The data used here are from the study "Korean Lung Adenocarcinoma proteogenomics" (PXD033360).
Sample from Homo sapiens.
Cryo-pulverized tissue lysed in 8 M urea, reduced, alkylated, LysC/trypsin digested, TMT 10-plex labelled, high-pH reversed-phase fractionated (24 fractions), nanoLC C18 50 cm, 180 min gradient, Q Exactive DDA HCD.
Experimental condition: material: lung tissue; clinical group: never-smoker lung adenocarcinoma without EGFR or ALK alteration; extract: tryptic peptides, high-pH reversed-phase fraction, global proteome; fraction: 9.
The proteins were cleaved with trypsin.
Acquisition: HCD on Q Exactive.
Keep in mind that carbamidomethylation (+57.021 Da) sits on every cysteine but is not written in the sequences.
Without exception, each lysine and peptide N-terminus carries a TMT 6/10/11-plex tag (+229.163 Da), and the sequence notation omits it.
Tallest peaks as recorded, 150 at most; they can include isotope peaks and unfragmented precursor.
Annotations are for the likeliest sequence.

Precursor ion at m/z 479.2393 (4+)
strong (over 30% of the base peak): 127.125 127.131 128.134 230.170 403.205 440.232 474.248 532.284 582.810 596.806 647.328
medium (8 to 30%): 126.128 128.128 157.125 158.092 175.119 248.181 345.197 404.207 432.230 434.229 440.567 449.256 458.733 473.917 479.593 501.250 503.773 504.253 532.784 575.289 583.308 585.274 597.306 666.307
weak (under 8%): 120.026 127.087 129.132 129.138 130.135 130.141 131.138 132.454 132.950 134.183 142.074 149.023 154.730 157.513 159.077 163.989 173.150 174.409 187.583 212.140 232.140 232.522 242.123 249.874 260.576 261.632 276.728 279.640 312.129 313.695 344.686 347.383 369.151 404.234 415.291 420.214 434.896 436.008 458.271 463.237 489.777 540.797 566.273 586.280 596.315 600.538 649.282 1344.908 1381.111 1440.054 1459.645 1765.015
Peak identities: reporter at 126.13; reporter at 127.13; reporter at 127.13; reporter at 128.13; reporter at 128.13; reporter at 129.13; reporter at 129.14; reporter at 130.14; reporter at 130.14; reporter at 131.14; y1-NH3 at 158.09; y1 at 175.12; whole tag at 230.17; y2 at 232.14; b1 at 345.20; y4 at 403.21; y4 iso1 at 404.21; a2 at 404.23; b2 at 432.23; precursor-CH4SO++++ at 463.24; b5++ at 503.77; y5 at 504.25; b6++ at 532.28; b6++ iso1 at 532.78; y6 at 575.29; b7++ at 596.81; b7++ iso1 at 597.31; b4 at 649.28
Proposed sequence: DSCGKGEM(+15.99)ATGNGR - high
Theoretical neutral mass: 1912.9137 Da; Precursor error: +7.5 ppm; Cleavages seen: 11 of 13; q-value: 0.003; Observed mass: 1912.928 Da; Residues whose order the peaks leave open: C3-G4, G11-N12